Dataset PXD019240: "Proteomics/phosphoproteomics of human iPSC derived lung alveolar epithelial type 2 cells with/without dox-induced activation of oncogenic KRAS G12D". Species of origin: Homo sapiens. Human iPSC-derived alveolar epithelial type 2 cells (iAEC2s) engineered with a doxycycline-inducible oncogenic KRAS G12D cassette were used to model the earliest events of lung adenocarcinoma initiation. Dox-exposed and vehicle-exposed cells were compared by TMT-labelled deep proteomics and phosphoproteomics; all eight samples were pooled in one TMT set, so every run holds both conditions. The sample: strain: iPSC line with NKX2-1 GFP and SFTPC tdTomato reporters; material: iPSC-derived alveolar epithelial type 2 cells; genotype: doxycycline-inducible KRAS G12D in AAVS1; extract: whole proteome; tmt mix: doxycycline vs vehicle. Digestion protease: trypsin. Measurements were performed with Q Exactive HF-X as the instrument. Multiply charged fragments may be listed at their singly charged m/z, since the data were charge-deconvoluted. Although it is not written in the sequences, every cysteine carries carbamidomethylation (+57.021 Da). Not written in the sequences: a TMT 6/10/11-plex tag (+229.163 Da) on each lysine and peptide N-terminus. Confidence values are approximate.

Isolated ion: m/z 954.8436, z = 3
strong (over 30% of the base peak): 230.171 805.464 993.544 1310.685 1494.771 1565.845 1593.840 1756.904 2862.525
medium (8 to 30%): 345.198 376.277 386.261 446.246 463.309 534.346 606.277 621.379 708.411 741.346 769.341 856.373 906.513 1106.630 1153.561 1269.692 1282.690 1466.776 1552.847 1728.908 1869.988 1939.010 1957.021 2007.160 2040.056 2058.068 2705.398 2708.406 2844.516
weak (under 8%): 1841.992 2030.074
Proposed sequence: DTCYSPKPSVYLSTPSSASK
Conf.: near certain
Mods: only the fixed ones; Chemical formula: C118[13C]12H207N26[15N]3O40S; Calculated mass: 2861.5089 Da; Mass error: +0.0 ppm; Explained intensity: 94%; From protein: CD2-associated protein (CD2AP, Q9Y5K6); Location: 538-557; Organism: Homo sapiens; Precursor neutral mass: 2861.509 Da
Annotation:
230.17	cleaved tag
345.20	b1
376.28	y1
446.25	b2
463.31	y2
534.35	y3
606.28	b3
621.38	y4
708.41	y5
741.35	a4
769.34	b4
805.46	y6
856.37	b5
906.51	y7
993.54	y8
1106.63	y9
1269.69	y10
1282.69	a7
1310.69	b7
1466.78	a9
1494.77	b9
1552.85	y13
1565.85	a10
1593.84	b10
1728.91	a11
1756.90	b11
1841.99	a12
1869.99	b12
1939.01	b13-H2O
1957.02	b13
2007.16	y15
2030.07	a14
2040.06	b14-H2O
2058.07	b14
2862.53	prec